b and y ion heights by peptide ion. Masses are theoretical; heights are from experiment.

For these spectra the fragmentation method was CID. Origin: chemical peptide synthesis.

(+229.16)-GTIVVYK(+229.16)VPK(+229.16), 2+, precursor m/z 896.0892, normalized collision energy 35
376.276	22.0% <y1>
388.239	12.0% <b2>
473.328	100.0% <y2>
501.323	23.0% <b3>
546.863	3.0% <y5^2>
572.397	22.0% <y3>
596.397	7.0% <y6^2>
600.392	32.0% <b4>
610.394	24.0% <b7^2>
645.931	16.0% <y7^2>
659.929	28.0% <b8^2>
699.460	34.0% <b5>
702.473	2.0% <y8^2>
708.455	6.0% <b9^2>
862.524	39.0% <b6>
929.655	12.0% <y4>
1092.718	48.0% <y5>
1191.786	31.0% <y6>
1219.781	42.0% <b7>
1290.855	20.0% <y7>
1318.850	78.0% <b8>
1403.939	7.0% <y8>
1415.903	3.0% <b9>
1504.987	3.0% <y9>

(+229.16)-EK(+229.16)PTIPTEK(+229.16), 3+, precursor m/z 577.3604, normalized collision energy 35
303.687	2.0% <y3^2>
352.213	11.0% <y4^2>
359.213	33.0% <b1>
376.276	17.0% <y1>
408.755	1.0% <y5^2>
457.789	41.0% <b4^2>
459.279	4.0% <y6^2>
505.318	18.0% <y2>
507.805	3.0% <y7^2>
514.331	100.0% <b5^2>
562.858	39.0% <b6^2>
606.366	9.0% <y3>
613.381	6.0% <b7^2>
677.903	11.0% <b8^2>
686.434	14.0% <y8^2>
703.419	72.0% <y4>
716.471	9.0% <b2>
816.503	4.0% <y5>
914.571	2.0% <b4>
1014.603	5.0% <y7>
1027.655	9.0% <b5>

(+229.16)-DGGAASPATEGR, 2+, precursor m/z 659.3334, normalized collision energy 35
232.140	18.0% <y2>
345.197	60.0% <b1>
361.183	1.0% <y3>
402.219	3.0% <b2>
458.728	2.0% <y10^2>
459.240	5.0% <b3>
462.231	2.0% <y4>
530.277	14.0% <b4>
533.268	3.0% <y5>
601.314	17.0% <b5>
630.321	20.0% <y6>
688.346	32.0% <b6>
717.353	8.0% <y7>
785.399	2.0% <b7>
788.390	13.0% <y8>
856.436	12.0% <b8>
859.427	5.0% <y9>
916.448	6.0% <y10>
957.484	6.0% <b9>
973.470	100.0% <y11>
1086.526	26.0% <b10>
1143.548	9.0% <b11>

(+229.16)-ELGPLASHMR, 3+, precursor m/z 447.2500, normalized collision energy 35
175.119	6.0% <y1>
222.113	7.0% <y3^2>
301.147	13.0% <y5^2>
306.159	14.0% <y2>
357.689	1.0% <y6^2>
359.213	4.0% <b1>
406.216	19.0% <y7^2>
443.218	3.0% <y3>
472.297	5.0% <b2>
491.269	3.0% <y9^2>
517.795	7.0% <b8^2>
529.318	100.0% <b3>
530.250	78.0% <y4>
583.315	11.0% <b9^2>
601.287	61.0% <y5>
626.371	2.0% <b4>
714.372	12.0% <y6>
739.455	22.0% <b5>
810.492	6.0% <b6>
811.424	3.0% <y7>
897.524	3.0% <b7>

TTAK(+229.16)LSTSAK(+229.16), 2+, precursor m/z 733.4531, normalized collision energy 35
376.276	50.0% <y1>
416.260	4.0% <b6^2>
447.313	22.0% <y2>
510.300	4.0% <b8^2>
534.345	34.0% <y3>
545.819	14.0% <b9^2>
596.887	66.0% <y7^2>
631.398	80.0% <b4>
632.405	100.0% <y8^2>
635.393	32.0% <y4>
682.929	22.0% <y9^2>
722.425	84.0% <y5>
744.482	38.0% <b5>
831.514	18.0% <b6>
835.509	58.0% <y6>
932.561	12.0% <b7>
1019.593	12.0% <b8>
1090.631	26.0% <b9>
1192.767	2.0% <y7>
1263.804	4.0% <y8>